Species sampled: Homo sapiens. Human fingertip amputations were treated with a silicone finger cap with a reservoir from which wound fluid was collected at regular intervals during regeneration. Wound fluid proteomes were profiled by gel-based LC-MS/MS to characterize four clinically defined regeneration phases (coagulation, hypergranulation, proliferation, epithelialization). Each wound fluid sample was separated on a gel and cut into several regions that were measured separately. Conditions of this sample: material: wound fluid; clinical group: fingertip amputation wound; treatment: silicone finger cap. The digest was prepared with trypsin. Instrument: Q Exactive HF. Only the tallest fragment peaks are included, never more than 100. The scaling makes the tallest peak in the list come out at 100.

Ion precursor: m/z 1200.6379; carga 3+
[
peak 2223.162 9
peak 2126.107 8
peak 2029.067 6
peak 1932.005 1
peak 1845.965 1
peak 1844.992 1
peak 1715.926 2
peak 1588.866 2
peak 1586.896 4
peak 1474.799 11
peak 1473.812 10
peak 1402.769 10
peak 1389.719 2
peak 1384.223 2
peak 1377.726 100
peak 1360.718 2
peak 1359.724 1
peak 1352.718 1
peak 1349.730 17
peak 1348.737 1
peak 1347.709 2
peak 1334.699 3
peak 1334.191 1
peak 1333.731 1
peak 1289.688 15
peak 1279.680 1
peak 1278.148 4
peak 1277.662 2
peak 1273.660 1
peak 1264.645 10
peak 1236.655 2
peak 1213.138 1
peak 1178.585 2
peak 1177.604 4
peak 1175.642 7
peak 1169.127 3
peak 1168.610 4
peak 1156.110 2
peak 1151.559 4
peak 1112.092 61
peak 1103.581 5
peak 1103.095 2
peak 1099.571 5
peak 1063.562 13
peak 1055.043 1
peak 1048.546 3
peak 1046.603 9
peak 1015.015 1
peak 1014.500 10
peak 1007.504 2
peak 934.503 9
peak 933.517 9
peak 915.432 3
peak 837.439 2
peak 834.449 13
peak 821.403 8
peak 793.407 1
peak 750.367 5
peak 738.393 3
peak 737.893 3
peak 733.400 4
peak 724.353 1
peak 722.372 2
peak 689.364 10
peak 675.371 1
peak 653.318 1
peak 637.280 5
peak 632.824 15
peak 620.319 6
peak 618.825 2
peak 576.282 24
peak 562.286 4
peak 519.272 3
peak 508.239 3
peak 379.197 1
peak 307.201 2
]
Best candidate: [+26.0157]-SGNTFRPEVHLLPPPSEELALNELVTLTC[+57.0215]LAR, probability 0.45
Assignments:
  1377.73 b12
  1112.09 y20 2+
  576.28 b10 2+
  1349.73 a12
  632.82 b11 2+
  1289.69 y11
  834.45 y7
  1063.56 y19 2+
  1474.80 b13
  689.36 b12 2+
  1014.50 b9
  1402.77 y12
  1264.65 b11
  1473.81 y13
  933.52 y8
  2223.16 y20
  1046.60 y9
  2126.11 y19
  1175.64 y10
  620.32 y5
  2029.07 y18
  1099.57 b20 2+
  1103.58 y20-NH3 2+
  637.28 PPPSEE internal
  733.40 y6
  1151.56 b10
  1586.90 y14
  508.24 PPPSE internal
  1334.70 b24 2+ isotope
  915.43 b8
  738.39 b13 2+ isotope
  737.89 b13 2+
  519.27 y4
  1156.11 b21 2+
  1715.93 y15
  1236.66 a11
  1007.50 b18 2+
  1277.66 b23 2+
  1103.10 y20-H2O 2+
  1360.72 b12-NH3
  1844.99 y16
  1932.01 y17
  1334.19 b24 2+
  1055.04 b19-H2O 2+
  1213.14 b22 2+
  653.32 PPSEEL internal
  1359.72 b12-H2O
  379.20 PPPS internal